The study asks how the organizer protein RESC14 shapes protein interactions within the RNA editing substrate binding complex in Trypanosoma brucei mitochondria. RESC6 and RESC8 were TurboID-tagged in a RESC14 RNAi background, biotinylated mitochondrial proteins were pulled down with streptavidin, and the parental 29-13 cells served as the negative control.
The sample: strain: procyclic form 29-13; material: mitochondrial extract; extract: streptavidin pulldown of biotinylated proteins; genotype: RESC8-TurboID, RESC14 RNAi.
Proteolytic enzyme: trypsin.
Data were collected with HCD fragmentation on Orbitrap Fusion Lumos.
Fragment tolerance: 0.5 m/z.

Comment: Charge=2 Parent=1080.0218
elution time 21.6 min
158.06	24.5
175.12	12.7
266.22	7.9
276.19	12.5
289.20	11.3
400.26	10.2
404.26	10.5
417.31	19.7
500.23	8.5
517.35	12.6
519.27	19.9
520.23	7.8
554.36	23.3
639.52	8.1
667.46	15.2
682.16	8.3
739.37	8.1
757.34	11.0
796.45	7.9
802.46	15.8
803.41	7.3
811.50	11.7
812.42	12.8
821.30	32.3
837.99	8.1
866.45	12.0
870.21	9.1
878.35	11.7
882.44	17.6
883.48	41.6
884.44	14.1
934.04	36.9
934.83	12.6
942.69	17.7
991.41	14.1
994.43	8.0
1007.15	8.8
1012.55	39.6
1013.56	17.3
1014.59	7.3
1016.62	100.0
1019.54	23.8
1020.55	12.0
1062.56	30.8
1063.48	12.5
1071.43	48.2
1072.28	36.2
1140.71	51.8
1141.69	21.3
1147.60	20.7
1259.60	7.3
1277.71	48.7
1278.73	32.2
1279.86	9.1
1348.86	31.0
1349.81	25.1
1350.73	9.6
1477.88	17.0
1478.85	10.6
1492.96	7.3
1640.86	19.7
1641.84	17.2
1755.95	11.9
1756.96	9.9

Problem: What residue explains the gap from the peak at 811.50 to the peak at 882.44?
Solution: gap=70.94; residue=alanine (A); residue mass=71.04

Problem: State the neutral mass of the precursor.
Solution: First m/z − 1.00728, then × 2: 2158.029 Da.

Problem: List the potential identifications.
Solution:
- FKQDYEAHKESELHQNR	almost certain

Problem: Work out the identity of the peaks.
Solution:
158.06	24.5 none
175.12	12.7 y1
266.22	7.9 none
276.19	12.5 b2
289.20	11.3 y2
400.26	10.2 y3-17
404.26	10.5 b3
417.31	19.7 y3
500.23	8.5 none
517.35	12.6 none
519.27	19.9 b4
520.23	7.8 b4+i
554.36	23.3 y4
639.52	8.1 y10(2+)
667.46	15.2 y5
682.16	8.3 none
739.37	8.1 y12(2+)
757.34	11.0 none
796.45	7.9 y6
802.46	15.8 none
803.41	7.3 none
811.50	11.7 b6
812.42	12.8 none
821.30	32.3 y13(2+)
837.99	8.1 none
866.45	12.0 y7-17
870.21	9.1 none
878.35	11.7 none
882.44	17.6 b7
883.48	41.6 y7
884.44	14.1 y7+i
934.04	36.9 none
934.83	12.6 none
942.69	17.7 y15(2+)
991.41	14.1 none
994.43	8.0 y8-18
1007.15	8.8 none
1012.55	39.6 y8
1013.56	17.3 y8+i
1014.59	7.3 none
1016.62	100.0 none
1019.54	23.8 b8
1020.55	12.0 b8+i
1062.56	30.8 none
1063.48	12.5 none
1071.43	48.2 p-18(2+)
1072.28	36.2 none
1140.71	51.8 y9
1141.69	21.3 y9+i
1147.60	20.7 b9
1259.60	7.3 none
1277.71	48.7 y10
1278.73	32.2 y10+i
1279.86	9.1 none
1348.86	31.0 y11
1349.81	25.1 y11+i
1350.73	9.6 none
1477.88	17.0 y12
1478.85	10.6 y12+i
1492.96	7.3 b12
1640.86	19.7 y13
1641.84	17.2 y13+i
1755.95	11.9 y14
1756.96	9.9 y14+i

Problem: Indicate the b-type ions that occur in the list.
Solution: b2, b3, b4, b6, b7, b8, b9 and b12.

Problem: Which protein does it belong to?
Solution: C2H2-type domain-containing protein (Tb03.5L5.460, Q580U5), residues 66 to 82.